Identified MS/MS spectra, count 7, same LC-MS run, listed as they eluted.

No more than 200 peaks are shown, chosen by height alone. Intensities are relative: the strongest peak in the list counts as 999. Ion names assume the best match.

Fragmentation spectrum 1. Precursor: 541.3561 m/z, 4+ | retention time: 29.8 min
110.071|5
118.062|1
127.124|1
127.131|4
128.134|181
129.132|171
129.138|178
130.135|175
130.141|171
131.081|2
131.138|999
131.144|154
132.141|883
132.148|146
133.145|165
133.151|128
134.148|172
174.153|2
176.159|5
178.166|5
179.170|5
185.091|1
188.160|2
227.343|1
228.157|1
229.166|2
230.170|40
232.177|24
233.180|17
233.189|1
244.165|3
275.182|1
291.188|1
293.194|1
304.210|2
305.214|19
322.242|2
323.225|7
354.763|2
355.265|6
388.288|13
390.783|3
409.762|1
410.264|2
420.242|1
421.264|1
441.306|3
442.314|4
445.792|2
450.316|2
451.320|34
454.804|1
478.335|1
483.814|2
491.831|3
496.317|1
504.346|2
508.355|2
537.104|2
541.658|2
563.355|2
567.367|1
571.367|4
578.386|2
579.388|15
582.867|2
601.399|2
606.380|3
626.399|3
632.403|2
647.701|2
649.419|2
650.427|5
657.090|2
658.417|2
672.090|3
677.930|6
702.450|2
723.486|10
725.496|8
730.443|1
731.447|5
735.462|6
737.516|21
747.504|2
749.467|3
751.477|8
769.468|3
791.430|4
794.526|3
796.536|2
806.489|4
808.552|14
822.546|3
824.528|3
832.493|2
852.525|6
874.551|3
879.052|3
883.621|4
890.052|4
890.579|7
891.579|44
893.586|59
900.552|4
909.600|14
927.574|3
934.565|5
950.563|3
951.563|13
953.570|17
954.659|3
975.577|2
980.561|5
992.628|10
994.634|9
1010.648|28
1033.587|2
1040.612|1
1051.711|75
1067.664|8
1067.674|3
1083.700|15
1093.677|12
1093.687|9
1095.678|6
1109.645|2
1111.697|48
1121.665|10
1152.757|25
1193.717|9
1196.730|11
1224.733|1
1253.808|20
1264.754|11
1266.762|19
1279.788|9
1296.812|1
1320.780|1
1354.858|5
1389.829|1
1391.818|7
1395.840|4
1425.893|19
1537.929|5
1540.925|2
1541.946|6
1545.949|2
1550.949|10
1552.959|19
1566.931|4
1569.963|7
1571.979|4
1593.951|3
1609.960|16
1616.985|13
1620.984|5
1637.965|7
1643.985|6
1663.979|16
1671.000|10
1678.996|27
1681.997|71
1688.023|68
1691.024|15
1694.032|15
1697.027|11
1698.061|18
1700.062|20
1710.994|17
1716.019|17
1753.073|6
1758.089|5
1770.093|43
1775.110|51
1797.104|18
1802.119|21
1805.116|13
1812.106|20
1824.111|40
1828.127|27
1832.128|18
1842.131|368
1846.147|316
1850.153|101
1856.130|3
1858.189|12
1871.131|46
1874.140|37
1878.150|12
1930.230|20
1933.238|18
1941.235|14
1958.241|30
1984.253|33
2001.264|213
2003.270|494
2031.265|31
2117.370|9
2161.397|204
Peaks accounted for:
tag reporter	127.124
tag reporter	127.131
tag reporter	128.134
tag reporter	129.132
tag reporter	129.138
tag reporter	130.135
tag reporter	130.141
tag reporter	131.138
tag reporter	131.144
tag reporter	132.141
tag reporter	132.148
tag reporter	133.145
tag reporter	133.151
tag reporter	134.148
tag ion	305.214
y2²⁺	442.314
y1	451.320
precursor-NH3⁴⁺	537.104
b8³⁺	571.367
y7²⁺	677.930
b1	737.516
b2	808.552
y2	883.621
b3	909.600
y3	954.659
b4	1010.648
y4	1051.711
a5	1083.700
b5-H2O	1093.687
b5	1111.697
y5	1152.757
y6	1253.808
b7	1279.788
y7	1354.858
y8	1425.893
First choice: [TMTpro]-K[TMTpro]ATTTPAK[TMTpro]K[TMTpro] [probable]
Explained intensity: 55%

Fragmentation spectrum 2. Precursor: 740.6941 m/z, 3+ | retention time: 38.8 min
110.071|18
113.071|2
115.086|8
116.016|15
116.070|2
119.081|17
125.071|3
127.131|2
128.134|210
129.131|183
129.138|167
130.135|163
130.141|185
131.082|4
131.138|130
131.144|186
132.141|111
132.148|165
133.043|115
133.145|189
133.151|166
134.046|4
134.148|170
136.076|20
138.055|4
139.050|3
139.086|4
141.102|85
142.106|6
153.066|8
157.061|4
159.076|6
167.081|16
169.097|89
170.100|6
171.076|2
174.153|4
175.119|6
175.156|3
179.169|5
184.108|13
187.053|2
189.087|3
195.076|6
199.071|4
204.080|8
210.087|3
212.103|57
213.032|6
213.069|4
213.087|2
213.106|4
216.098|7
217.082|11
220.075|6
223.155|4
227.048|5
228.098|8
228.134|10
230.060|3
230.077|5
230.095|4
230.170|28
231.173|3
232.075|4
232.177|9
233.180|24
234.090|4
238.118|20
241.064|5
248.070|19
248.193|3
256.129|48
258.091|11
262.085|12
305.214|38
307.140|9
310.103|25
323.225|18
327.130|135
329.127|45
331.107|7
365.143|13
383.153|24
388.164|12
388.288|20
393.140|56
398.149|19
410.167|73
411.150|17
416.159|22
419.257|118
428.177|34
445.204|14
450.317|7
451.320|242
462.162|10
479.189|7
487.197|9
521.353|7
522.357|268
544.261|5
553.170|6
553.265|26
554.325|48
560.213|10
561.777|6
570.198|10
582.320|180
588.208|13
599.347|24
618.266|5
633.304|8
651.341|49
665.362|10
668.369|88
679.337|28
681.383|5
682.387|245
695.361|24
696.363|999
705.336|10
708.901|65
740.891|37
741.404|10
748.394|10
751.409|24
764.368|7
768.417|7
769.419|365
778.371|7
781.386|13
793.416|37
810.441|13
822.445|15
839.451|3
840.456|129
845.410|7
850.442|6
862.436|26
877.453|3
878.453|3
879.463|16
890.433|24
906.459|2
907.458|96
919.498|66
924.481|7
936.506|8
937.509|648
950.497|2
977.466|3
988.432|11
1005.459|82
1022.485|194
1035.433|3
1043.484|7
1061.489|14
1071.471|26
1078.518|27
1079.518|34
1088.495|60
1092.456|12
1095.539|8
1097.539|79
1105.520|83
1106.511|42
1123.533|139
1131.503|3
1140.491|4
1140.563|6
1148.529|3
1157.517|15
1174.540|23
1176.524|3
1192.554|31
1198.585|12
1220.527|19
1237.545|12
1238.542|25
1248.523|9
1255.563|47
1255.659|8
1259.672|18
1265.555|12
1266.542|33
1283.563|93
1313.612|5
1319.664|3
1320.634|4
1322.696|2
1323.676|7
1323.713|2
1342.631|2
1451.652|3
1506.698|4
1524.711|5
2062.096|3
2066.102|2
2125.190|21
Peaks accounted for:
tag reporter	127.131
tag reporter	128.134
tag reporter	129.131
tag reporter	129.138
tag reporter	130.135
tag reporter	130.141
int. AS-CO	131.082
tag reporter	131.138
tag reporter	131.144
tag reporter	132.141
tag reporter	132.148
Imm-C(cam)	133.043
tag reporter	133.145
tag reporter	133.151
Imm-C(cam) M+1	134.046
tag reporter	134.148
Imm-Y	136.076
int. PA-CO	141.102
int. PA-CO M+1	142.106
int. AS	159.076
int. PA	169.097
int. PA M+1	170.100
int. NP-CO	184.108
int. DT-CO	189.087
int. DT-H2O	199.071
int. C[Carbamidomethyl]A-CO	204.080
int. NP	212.103
int. DT	217.082
int. SC[Carbamidomethyl]-CO	220.075
int. SC[Carbamidomethyl]-H2O	230.060
int. ND	230.077
int. C[Carbamidomethyl]P-CO	230.095
int. C[Carbamidomethyl]A	232.075
int. TC[Carbamidomethyl]-CO	234.090
int. PAS-H2O	238.118
int. SC[Carbamidomethyl]	248.070
int. PAS	256.129
int. C[Carbamidomethyl]P	258.091
int. TC[Carbamidomethyl]	262.085
tag ion	305.214
int. PND	327.130
int. C[Carbamidomethyl]PA	329.127
int. C[Carbamidomethyl]PAS	416.159
b1	419.257
int. PNDT	428.177
y1	451.320
int. PASC[Carbamidomethyl]A	487.197
y2	522.357
a2	554.325
b2	582.320
int. PNDTC[Carbamidomethyl]	588.208
y3-NH3	665.362
a3	668.369
b3-NH3	679.337
y3	682.387
b3	696.363
y4-H2O	751.409
y4	769.419
b4	793.416
y5-H2O	822.445
y5	840.456
a5	879.463
b5-NH3	890.433
b5	907.458
y6-H2O	919.498
y6	937.509
b6-NH3	1005.459
b6	1022.485
a7	1095.539
y7	1097.539
b7-H2O	1105.520
b7	1123.533
y8	1198.585
a8	1255.563
b8-H2O	1265.555
b8-NH3	1266.542
b8	1283.563
y9	1313.612
b10	1451.652
y11-H2O	1506.698
y11	1524.711
First choice: [TMTpro]-NYNPNDTC[Carbamidomethyl]PASC[Carbamidomethyl]AK[TMTpro] [secure]
Explained intensity: 83%

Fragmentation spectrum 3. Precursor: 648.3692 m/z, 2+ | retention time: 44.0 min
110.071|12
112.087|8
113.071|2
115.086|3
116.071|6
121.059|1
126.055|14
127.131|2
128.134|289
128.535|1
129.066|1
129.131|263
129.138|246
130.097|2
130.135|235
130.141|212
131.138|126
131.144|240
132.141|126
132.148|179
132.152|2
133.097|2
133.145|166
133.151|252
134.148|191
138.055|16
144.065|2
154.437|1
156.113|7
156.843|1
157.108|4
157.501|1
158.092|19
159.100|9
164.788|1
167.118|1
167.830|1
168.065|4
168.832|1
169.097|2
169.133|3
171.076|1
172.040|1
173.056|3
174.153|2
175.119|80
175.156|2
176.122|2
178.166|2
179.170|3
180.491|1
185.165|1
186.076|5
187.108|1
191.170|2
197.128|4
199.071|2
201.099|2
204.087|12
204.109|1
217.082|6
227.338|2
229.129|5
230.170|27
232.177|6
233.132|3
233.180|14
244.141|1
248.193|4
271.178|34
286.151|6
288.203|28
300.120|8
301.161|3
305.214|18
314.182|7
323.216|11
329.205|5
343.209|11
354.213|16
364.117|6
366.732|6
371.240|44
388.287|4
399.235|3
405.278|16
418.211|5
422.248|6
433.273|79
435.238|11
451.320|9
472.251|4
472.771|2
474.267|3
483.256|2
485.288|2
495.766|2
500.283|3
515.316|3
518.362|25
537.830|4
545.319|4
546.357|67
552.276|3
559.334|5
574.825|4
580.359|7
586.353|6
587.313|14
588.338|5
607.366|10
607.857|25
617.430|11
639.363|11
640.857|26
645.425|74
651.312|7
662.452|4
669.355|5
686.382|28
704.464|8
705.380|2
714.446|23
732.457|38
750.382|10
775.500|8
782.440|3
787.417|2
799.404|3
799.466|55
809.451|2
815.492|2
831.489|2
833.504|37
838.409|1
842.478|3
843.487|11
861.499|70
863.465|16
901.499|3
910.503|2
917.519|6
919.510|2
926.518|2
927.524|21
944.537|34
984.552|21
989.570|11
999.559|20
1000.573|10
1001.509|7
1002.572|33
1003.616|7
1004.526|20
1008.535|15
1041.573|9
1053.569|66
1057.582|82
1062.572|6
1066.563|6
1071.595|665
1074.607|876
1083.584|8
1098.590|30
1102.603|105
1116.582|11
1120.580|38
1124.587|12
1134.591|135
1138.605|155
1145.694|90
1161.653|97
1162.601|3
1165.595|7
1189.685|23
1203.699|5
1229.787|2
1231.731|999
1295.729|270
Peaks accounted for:
Imm-R-NH3	112.087
tag reporter	127.131
tag reporter	128.134
tag reporter	129.131
tag reporter	129.138
tag reporter	130.135
tag reporter	130.141
tag reporter	131.138
tag reporter	131.144
tag reporter	132.141
tag reporter	132.148
tag reporter	132.152
tag reporter	133.145
tag reporter	133.151
tag reporter	134.148
y1-H2O	157.108
y1-NH3	158.092
y1	175.119
y1 M+1	176.122
y2-NH3	271.178
y2	288.203
tag ion	305.214
y3-CH4SO	371.240
a1	405.278
y3-NH3	418.211
b1	433.273
y3	435.238
y4-CH4SO	500.283
a2	518.362
b2	546.357
y5-CH4SO	587.313
a3	617.430
precursor-H2O²⁺	639.363
b3	645.425
y5	651.312
y6-CH4SO	686.382
a4	704.464
b4-H2O	714.446
b4	732.457
y6	750.382
y7-CH4SO	799.466
a5	833.504
b5-H2O	843.487
b5	861.499
y7	863.465
b6-CH4SO	944.537
b6	1008.535
precursor	1295.729
First choice: [TMTpro]-QIVSEM[Oxidation]LR [probable]
Explained intensity: 48% | Source protein: AP-2 complex subunit alpha (Ap2a1, A0A8I6A4J2) | Protein's organism: Rattus norvegicus

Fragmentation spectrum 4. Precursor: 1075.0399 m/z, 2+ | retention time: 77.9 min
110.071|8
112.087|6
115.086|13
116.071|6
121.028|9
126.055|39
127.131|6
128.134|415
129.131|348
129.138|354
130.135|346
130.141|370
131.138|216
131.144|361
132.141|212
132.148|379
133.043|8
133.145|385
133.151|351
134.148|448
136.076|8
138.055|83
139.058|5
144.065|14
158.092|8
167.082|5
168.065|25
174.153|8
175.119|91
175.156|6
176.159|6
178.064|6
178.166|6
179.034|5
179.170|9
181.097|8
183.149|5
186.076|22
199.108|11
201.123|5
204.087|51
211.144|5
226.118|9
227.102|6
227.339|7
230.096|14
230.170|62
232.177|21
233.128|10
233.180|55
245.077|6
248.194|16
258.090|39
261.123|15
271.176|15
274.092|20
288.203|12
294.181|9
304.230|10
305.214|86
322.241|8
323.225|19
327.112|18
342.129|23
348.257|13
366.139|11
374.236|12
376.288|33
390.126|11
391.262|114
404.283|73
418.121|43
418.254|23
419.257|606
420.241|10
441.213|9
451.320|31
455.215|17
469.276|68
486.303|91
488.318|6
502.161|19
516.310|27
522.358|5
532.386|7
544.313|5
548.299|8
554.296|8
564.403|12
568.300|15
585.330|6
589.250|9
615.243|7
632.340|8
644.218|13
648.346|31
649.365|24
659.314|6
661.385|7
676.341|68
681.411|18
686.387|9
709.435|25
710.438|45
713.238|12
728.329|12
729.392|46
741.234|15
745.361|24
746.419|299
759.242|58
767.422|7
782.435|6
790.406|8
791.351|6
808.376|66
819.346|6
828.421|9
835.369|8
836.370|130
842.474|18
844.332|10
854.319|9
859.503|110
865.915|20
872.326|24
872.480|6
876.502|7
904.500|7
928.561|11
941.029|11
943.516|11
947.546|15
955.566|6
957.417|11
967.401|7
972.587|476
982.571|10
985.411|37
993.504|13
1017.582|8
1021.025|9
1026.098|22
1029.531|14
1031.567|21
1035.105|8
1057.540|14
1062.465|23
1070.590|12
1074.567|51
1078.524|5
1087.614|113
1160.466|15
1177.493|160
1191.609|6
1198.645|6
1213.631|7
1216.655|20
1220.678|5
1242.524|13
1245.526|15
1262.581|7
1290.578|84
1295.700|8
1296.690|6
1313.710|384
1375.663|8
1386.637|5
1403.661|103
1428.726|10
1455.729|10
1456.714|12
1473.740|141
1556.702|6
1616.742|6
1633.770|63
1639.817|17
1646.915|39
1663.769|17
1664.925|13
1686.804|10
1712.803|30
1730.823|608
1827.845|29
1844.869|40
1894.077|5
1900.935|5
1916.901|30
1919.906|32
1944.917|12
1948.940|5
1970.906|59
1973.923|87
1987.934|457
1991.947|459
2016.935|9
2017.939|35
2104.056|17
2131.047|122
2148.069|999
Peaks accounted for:
Imm-R-NH3	112.087
tag reporter	127.131
tag reporter	128.134
tag reporter	129.131
tag reporter	129.138
tag reporter	130.135
tag reporter	130.141
tag reporter	131.138
tag reporter	131.144
tag reporter	132.141
tag reporter	132.148
Imm-C(cam)	133.043
tag reporter	133.145
tag reporter	133.151
tag reporter	134.148
Imm-Y	136.076
y1-NH3	158.092
y1	175.119
int. PT-H2O	181.097
int. LP-CO	183.149
int. PT	199.108
int. LP	211.144
int. PE	227.102
int. PC[Carbamidomethyl]-CO	230.096
int. PY-CO	233.128
int. ED	245.077
int. PC[Carbamidomethyl]	258.090
int. PY	261.123
y2-NH3	271.176
y2	288.203
tag ion	305.214
int. PED	342.129
a1	391.262
int. PC[Carbamidomethyl]C[Carbamidomethyl]	418.121
b1	419.257
int. PEDI	455.215
y4-NH3	469.276
y4	486.303
a2	488.318
int. C[Carbamidomethyl]PED	502.161
b2	516.310
y9²⁺	544.313
int. PEDIL	568.300
y5-NH3	632.340
int. PC[Carbamidomethyl]C[Carbamidomethyl]PE	644.218
a3	648.346
y5	649.365
b3-NH3	659.314
b3	676.341
y6-NH3	729.392
y6	746.419
int. PC[Carbamidomethyl]C[Carbamidomethyl]PED	759.242
y13-H2O²⁺	808.376
b4-NH3	819.346
b4	836.370
y7-NH3	842.474
y7	859.503
y14²⁺	865.915
y8-NH3	955.566
y8	972.587
b6	1062.465
y9-NH3	1070.590
y9	1087.614
b7-NH3	1160.466
b7	1177.493
y10-H2O	1198.645
y10	1216.655
a8	1262.581
b8	1290.578
y11-H2O	1295.700
y11	1313.710
a9	1375.663
b9-NH3	1386.637
b9	1403.661
y12-H2O	1455.729
y12-NH3	1456.714
y12	1473.740
y13-NH3	1616.742
y13	1633.770
b11	1663.769
y14-H2O	1712.803
y14	1730.823
First choice: [TMTpro]-NPC[Carbamidomethyl]C[Carbamidomethyl]PEDILPYPTIR [secure]
Explained intensity: 69%

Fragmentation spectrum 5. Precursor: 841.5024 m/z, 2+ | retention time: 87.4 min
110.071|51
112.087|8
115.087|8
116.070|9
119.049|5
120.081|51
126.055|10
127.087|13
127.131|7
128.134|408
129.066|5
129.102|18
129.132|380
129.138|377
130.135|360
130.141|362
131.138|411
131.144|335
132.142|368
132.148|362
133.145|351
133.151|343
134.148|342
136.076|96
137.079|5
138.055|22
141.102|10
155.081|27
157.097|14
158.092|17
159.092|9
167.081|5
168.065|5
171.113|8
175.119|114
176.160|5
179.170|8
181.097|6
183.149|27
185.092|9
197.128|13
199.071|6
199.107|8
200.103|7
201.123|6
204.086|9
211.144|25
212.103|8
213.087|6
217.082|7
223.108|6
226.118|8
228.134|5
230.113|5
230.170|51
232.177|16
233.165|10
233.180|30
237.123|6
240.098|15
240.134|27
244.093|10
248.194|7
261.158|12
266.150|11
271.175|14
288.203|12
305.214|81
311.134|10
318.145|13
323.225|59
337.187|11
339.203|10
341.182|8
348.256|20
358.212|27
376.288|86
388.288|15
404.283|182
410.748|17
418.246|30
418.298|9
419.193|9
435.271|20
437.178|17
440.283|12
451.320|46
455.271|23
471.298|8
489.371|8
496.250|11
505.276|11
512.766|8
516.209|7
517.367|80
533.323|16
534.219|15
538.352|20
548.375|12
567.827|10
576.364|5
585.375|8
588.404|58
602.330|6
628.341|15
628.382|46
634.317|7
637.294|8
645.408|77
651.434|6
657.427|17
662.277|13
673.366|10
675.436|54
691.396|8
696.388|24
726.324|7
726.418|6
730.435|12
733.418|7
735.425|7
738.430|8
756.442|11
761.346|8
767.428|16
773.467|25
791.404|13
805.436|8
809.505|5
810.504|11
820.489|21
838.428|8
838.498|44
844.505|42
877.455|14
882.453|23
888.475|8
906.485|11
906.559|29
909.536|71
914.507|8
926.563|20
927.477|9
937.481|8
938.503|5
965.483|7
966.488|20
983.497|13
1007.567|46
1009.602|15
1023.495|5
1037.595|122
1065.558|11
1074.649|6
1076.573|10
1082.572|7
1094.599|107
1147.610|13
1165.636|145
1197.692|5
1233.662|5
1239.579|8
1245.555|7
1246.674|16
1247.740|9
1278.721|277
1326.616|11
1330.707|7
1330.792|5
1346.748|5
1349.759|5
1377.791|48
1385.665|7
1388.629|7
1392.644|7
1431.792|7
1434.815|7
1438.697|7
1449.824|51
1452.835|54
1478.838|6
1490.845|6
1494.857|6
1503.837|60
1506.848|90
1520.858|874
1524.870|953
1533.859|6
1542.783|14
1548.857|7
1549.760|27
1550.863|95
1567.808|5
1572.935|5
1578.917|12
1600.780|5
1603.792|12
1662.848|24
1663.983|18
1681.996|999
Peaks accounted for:
Imm-R-NH3	112.087
Imm-F	120.081
tag reporter	127.131
tag reporter	128.134
tag reporter	129.132
tag reporter	129.138
tag reporter	130.135
tag reporter	130.141
tag reporter	131.138
tag reporter	131.144
tag reporter	132.142
tag reporter	132.148
tag reporter	133.145
tag reporter	133.151
tag reporter	134.148
Imm-Y	136.076
Imm-Y M+1	137.079
y1-NH3	158.092
y1	175.119
y2-NH3	271.175
y2	288.203
tag ion	305.214
int. QPI	339.203
int. PIF	358.212
a1	376.288
b1	404.283
y3-NH3	418.246
y3	435.271
int. PIFL	471.298
a2	489.371
b2	517.367
b3	588.404
y5-NH3	628.382
y5	645.408
b4-H2O	657.427
b4	675.436
y6-NH3	756.442
y6	773.467
a5	810.504
b5-H2O	820.489
b5	838.498
y7	844.505
b6	909.536
y8	1007.567
a7	1009.602
b7	1037.595
y9	1094.599
y10	1165.636
b9	1247.740
y11	1278.721
b11-NH3	1490.845
precursor	1681.996
First choice: [TMTpro]-VLASYAQPIFLR [secure]
Explained intensity: 66% | Source protein: Long-chain fatty acid transport protein 1 (Slc27a1, P97849) | Protein's organism: Rattus norvegicus

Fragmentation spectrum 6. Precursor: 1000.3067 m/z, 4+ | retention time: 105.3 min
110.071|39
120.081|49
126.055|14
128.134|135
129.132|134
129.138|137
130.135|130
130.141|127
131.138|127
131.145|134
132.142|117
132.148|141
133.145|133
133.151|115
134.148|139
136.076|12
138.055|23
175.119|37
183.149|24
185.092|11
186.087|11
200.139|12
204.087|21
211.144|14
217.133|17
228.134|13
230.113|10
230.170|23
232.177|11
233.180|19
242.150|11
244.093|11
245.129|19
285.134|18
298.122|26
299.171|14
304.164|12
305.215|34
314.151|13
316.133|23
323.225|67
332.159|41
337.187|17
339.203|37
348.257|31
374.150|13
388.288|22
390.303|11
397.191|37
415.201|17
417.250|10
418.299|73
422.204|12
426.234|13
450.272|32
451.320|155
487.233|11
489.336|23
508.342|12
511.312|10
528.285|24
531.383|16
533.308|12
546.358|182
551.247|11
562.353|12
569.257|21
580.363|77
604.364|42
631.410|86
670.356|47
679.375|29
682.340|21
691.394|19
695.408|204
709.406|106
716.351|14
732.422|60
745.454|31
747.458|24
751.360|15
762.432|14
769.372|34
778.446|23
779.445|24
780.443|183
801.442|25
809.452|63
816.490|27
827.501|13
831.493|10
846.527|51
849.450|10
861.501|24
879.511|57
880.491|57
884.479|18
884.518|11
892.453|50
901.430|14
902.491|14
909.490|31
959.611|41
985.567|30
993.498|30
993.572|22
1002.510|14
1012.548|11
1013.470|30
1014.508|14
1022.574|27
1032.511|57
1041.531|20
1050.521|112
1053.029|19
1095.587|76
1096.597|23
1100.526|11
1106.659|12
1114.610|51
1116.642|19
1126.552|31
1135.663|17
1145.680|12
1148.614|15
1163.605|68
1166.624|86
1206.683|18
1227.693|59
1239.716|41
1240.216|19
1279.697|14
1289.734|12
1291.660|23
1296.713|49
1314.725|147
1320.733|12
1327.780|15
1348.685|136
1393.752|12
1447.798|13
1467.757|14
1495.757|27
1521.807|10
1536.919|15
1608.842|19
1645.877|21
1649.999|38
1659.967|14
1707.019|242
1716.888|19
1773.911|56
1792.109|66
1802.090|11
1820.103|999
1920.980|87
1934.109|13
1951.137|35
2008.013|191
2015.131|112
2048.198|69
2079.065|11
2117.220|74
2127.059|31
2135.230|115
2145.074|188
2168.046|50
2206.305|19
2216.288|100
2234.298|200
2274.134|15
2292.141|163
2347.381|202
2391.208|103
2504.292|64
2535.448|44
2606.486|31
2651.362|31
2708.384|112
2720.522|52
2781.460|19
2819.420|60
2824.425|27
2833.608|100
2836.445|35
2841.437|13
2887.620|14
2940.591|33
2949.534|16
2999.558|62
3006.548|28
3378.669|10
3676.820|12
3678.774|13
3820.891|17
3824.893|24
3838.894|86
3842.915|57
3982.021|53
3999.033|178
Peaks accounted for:
Imm-F	120.081
tag reporter	128.134
tag reporter	129.132
tag reporter	129.138
tag reporter	130.135
tag reporter	130.141
tag reporter	131.138
tag reporter	131.145
tag reporter	132.142
tag reporter	132.148
tag reporter	133.145
tag reporter	133.151
tag reporter	134.148
tag ion	305.215
a1	390.303
b1	418.299
y1	451.320
b2	546.358
y3-CH4SO	631.410
y3	695.408
y4-CH4SO	745.454
y4	809.452
y5-CH4SO	816.490
b5	827.501
y5	880.491
b6	884.518
b7	985.567
y6	993.572
y7	1106.659
b8	1114.610
b9	1227.693
b10-H2O	1296.713
b10	1314.725
y10-NH3	1447.798
b13	1645.877
y16-CH4SO	1951.137
y16	2015.131
First choice: [TMTpro]-LQPPSGTELSPFSPIQPPAAITQVMLLANPM[Oxidation]K[TMTpro] [probable]
Explained intensity: 30%

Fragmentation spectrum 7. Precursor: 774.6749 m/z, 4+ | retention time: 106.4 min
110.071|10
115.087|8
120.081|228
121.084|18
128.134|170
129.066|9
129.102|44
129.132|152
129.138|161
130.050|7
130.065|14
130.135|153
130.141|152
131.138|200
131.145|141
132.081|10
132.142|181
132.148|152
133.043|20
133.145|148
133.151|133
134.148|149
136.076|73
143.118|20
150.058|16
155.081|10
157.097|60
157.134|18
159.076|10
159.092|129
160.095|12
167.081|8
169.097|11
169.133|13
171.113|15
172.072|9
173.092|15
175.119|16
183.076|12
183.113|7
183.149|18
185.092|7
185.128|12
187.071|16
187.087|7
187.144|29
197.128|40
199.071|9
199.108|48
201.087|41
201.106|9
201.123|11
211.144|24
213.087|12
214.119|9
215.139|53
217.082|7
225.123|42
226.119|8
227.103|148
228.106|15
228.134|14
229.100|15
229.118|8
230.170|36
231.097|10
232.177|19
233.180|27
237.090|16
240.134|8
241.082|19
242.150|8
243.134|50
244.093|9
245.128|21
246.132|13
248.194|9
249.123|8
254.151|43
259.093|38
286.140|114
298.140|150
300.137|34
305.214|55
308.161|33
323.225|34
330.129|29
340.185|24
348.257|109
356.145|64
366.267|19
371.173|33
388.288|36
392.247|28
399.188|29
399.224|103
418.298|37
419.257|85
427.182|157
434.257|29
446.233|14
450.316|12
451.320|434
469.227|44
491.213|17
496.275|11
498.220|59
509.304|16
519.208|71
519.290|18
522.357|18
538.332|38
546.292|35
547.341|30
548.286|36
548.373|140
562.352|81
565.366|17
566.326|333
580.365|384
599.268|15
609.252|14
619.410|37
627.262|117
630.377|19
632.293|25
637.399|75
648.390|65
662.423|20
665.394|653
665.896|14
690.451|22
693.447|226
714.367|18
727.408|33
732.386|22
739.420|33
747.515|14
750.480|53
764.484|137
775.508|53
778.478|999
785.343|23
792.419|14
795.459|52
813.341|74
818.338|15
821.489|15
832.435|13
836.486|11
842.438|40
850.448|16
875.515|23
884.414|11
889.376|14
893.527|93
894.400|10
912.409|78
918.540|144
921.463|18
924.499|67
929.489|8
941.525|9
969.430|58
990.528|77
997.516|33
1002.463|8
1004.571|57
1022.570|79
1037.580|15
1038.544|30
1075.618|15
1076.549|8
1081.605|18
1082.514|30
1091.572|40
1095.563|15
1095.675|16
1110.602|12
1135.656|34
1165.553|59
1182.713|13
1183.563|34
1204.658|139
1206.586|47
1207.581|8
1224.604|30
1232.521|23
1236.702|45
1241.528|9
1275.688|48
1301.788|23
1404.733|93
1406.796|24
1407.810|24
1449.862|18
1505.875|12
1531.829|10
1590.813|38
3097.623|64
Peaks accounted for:
Imm-F	120.081
Imm-F M+1	121.084
tag reporter	128.134
int. VG-CO	129.102
tag reporter	129.132
tag reporter	129.138
tag reporter	130.135
tag reporter	130.141
tag reporter	131.138
tag reporter	131.145
tag reporter	132.142
tag reporter	132.148
tag reporter	133.145
tag reporter	133.151
tag reporter	134.148
int. GL-CO	143.118
int. VG	157.097
int. AL-CO	157.134
Imm-W	159.092
Imm-W M+1	160.095
int. GL	171.113
int. EA-CO	173.092
int. EA-H2O	183.076
int. IP-CO	183.149
int. AL	185.128
int. LT-CO	187.144
int. LT-H2O	197.128
int. PE-CO	199.108
int. EA	201.087
int. IP	211.144
int. LT	215.139
int. LE-H2O	225.123
int. PE	227.103
int. PE M+1	228.106
int. EE-CO	231.097
int. EE-H2O	241.082
int. LE	243.134
int. EE	259.093
int. PEA	298.140
tag ion	305.214
int. EAE	330.129
int. IPE	340.185
b1	419.257
int. PEAE	427.182
y1	451.320
int. PEAEA	498.220
a2	538.332
y2-H2O	562.352
b2	566.326
y2	580.365
int. PEAEAE	627.262
a3	637.399
b3	665.394
y3	693.447
a4	750.480
y4	764.484
b4	778.478
y5	893.527
b6	1004.571
y6	1022.570
b7	1075.618
y7	1135.656
b8	1204.658
y8	1236.702
b9	1275.688
b10	1404.733
y10	1406.796
y10 M+1	1407.810
y11	1505.875
b11	1590.813
First choice: [TMTpro]-NFVIPEAEAEWVGLTLEEALEK[TMTpro] [secure]
Explained intensity: 69% | Source protein: Large ribosomal subunit protein bL28m (Mrpl28, A0A8I6AFT9) | Protein's organism: Rattus norvegicus

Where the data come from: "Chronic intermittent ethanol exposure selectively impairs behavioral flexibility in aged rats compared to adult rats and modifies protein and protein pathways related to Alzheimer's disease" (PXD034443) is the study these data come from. Species of origin: Rattus norvegicus. Recorded for this sample: material: hippocampus; time: aged (70 weeks old at start); tmt mix: ethanol gavage and water gavage rats; fraction: 23. Protease for the digest: trypsin. What were the spectra measured on? Q Exactive HF.